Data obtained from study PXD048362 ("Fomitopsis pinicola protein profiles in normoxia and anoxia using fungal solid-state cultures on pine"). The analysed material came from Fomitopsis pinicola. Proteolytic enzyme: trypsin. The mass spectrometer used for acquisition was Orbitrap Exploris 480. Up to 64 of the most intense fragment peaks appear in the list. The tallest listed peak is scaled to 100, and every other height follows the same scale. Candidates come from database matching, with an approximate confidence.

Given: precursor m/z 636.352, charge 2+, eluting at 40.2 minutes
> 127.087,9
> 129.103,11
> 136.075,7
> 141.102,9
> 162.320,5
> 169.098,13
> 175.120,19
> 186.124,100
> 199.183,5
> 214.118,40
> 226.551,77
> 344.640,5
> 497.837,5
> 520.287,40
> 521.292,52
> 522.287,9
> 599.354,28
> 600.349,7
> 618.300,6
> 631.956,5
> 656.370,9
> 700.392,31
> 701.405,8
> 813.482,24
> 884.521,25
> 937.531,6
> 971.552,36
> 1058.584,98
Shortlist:
  NVSSAITPVVER | 0.99
Calculated mass: 1270.6881 Da | Intensity explained: 58% | Bond coverage: 7 of 11 | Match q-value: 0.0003 | Protein match: Enhancer of mRNA-decapping protein 4 WD40 repeat region domain-containing protein (FOMPIDRAFT_1026825, S8ESN7) | Residues: 1062-1073
What each peak is:
y1	175.120
a2	186.124
b2	214.118
y5	599.354
y6	700.392
y7	813.482
y8	884.521
y9	971.552
y10	1058.584